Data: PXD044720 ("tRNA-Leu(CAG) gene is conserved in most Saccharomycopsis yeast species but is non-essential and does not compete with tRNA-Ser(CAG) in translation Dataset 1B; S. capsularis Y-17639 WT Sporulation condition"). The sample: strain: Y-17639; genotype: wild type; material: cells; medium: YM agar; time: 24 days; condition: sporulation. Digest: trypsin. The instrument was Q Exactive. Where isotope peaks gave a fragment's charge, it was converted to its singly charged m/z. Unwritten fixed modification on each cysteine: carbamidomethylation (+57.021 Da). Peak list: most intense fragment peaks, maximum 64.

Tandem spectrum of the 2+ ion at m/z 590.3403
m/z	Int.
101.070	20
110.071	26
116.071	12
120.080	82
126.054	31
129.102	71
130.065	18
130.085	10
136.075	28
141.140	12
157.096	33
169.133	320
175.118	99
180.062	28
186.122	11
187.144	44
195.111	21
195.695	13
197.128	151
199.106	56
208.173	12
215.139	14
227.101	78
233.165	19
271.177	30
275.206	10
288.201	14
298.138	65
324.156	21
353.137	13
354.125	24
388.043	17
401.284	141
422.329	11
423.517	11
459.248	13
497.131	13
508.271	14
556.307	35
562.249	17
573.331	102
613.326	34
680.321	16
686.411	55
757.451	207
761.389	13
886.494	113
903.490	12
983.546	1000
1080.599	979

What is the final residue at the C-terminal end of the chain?
Arginine, i.e. R.

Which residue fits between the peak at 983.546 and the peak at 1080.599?
The observed gap, 97.053, agrees with the residue mass of proline (P), 97.053.

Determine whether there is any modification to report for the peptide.
Modifications to report: none.

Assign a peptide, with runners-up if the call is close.
VPPEALGDLLR
P(correct): 0.99
Runners-up: none

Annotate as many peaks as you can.
a2: 169.133
y1: 175.118
internal PP: 195.111
b2: 197.128
internal PE-CO: 199.106
internal PE: 227.101
y2-NH3: 271.177
y2: 288.201
internal PEA: 298.138
internal PPE: 324.156
y3: 401.284
internal PPEAL: 508.271
y5-NH3: 556.307
y5: 573.331
y6: 686.411
y7: 757.451
y8: 886.494
y9: 983.546
y10: 1080.599

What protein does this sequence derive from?
Mlc1 protein (DASC09_010830, A0AAV5QG77, Saccharomycopsis crataegensis), residues 23 to 33.

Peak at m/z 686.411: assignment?
The ion observed at m/z 686.411 is y6. It represents the last 6 residues (LGDLLR), charge 1+.

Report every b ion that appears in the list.
b2.

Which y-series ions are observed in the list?
y1, y2, y3, y5, y6, y7, y8, y9 and y10.